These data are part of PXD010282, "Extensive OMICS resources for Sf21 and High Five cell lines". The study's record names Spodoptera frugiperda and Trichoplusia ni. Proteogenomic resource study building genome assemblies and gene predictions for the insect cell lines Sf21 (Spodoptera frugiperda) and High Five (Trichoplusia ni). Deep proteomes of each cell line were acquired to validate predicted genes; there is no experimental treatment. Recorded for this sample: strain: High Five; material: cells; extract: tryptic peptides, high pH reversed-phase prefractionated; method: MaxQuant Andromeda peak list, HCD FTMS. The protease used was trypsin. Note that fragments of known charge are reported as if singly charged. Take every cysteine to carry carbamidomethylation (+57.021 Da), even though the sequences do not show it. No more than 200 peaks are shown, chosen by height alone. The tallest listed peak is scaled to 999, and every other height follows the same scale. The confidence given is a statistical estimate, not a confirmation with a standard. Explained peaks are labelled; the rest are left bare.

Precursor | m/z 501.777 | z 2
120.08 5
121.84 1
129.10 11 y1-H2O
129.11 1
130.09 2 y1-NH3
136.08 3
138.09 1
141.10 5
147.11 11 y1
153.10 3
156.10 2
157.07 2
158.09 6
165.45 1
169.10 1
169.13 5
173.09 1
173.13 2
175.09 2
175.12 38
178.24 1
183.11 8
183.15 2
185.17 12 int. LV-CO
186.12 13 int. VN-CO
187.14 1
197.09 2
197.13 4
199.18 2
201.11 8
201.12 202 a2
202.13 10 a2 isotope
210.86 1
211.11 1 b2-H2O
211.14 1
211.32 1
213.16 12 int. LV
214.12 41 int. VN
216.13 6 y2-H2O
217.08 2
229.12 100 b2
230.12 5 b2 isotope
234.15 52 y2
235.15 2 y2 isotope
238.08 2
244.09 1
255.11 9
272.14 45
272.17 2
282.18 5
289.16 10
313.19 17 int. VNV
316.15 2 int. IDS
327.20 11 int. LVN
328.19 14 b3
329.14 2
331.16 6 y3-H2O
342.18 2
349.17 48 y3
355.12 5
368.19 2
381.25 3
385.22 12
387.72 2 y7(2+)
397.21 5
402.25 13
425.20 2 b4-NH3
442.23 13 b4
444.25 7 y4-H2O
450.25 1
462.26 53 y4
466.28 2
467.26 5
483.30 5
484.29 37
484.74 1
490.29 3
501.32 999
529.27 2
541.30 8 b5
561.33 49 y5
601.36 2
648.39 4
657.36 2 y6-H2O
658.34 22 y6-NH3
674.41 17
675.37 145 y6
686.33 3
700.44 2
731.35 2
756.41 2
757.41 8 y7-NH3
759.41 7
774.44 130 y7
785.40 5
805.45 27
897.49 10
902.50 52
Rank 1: DLVNVIDSK (confidence 99%)
Intensity explained: 42% | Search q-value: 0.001 | From protein: Nesprin-1-like isoform X1 (LOC113497210, A0A7E5VVT2) | Position in protein: 10109-10117